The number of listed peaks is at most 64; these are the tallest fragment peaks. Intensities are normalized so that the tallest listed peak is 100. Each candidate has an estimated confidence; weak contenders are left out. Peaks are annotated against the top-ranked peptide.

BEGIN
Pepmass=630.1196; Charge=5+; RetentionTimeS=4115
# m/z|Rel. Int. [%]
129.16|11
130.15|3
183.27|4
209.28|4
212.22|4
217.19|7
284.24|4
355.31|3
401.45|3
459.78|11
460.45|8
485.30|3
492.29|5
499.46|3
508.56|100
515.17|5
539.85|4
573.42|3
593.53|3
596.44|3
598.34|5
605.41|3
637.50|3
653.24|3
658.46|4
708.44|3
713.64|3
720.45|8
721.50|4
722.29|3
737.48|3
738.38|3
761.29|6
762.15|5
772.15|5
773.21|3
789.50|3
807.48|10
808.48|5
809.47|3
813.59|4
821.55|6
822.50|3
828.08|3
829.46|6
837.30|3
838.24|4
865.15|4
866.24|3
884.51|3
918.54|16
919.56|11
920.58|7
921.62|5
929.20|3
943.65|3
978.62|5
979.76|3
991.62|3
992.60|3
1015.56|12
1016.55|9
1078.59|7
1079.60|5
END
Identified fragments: y1-H2O+ = 129.16 | y2+ = 284.24 | y3+ = 355.31 | b5+ = 485.30 | y4+ = 492.29 | b6+ = 598.34 | y5+ = 605.41 | y6+ = 720.45 | y6+ 13C = 721.50 | y7+ = 807.48 | y7+ 13C = 808.48 | b8+ = 813.59 | b9+ = 884.51 | y9+ = 991.62 | y9+ 13C = 992.60
Candidate: KVADALTNAVAHVDDMPNALSALSDLHAHK + a sodium ion in place of a proton (+21.982 Da) (site open), very likely, 90%
Taxon: Homo sapiens; Precursor neutral mass: 3145.562 Da

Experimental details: Sample origin: Homo sapiens. Proteins were proteolysed with trypsin. Acquisition details: instrument Orbitrap Fusion, fragmentation HCD. Fragment masses are of low resolution, good to about 0.5 m/z.